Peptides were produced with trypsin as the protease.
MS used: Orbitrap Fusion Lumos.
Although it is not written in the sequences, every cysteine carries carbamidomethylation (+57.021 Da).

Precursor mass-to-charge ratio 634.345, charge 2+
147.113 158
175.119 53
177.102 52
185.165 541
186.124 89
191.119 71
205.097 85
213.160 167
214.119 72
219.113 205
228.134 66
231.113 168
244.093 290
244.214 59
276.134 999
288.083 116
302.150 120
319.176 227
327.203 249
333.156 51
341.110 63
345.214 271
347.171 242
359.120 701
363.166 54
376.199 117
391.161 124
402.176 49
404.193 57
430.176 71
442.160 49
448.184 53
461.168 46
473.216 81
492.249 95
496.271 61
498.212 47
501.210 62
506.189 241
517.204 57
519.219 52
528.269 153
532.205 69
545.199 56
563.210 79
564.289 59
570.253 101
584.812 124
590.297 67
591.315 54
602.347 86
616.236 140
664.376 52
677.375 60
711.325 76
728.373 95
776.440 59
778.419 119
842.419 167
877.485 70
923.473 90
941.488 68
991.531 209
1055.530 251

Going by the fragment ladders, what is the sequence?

A precursor at m/z 634.345 with charge 2+ means a neutral mass of 1266.675 Da.

y fragments, read from the C-terminus, starting with one water and one proton (19.018):
y1 147.113: +128.095 = K
y3 345.214: +198.101 = maybe P + T; order not shown
y4 492.249: +147.035 = M(+15.99)
y5 591.315: +99.066 = V
y6 728.373: +137.058 = H
y7 842.419: +114.046 = N
y8 941.488: +99.069 = V
y9 1055.530: +114.042 = N
From the final y ion to the whole peptide (MH+): 212.15 = maybe L/I + V; order not shown

Reading the b ions from the N-terminus, with a proton (1.007) as the start:
b2 213.160: +212.153 = maybe L/I + V; order not shown
b3 327.203: +114.043 = N
b ion 677.375: +350.172 = an open gap
b ion 776.440: +99.065 = V
b ion 923.473: +147.033 = M(+15.99)
MH+ - H2O - last b ion: 326.20 = an open gap

These steps get as far as [212.153]NVNHVM(ox)[198.101]K, leaving the gaps open.

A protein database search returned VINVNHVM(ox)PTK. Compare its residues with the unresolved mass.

The gap of 212.153 is VI, calculated 212.152.
The gap of 198.101 is PT, calculated 198.100.
The whole peptide comes to 1266.675 Da, against 1266.675 measured.

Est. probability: 0.99
Fragment assignments: 147.113 [y1]; 185.165 [a2]; 213.160 [b2]; 327.203 [b3]; 345.214 [y3]; 492.249 [y4]; 496.271 [y9-CH4SO^2]; 498.212 [int. NHVM(ox)]; 528.269 [y9^2]; 584.812 [y10^2]; 591.315 [y5]; 602.347 [precursor-CH4SO^2]; 664.376 [y6-CH4SO]; 677.375 [b6]; 728.373 [y6]; 776.440 [b7]; 778.419 [y7-CH4SO]; 842.419 [y7]; 877.485 [y8-CH4SO]; 923.473 [b8]; 941.488 [y8]; 991.531 [y9-CH4SO]; 1055.530 [y9]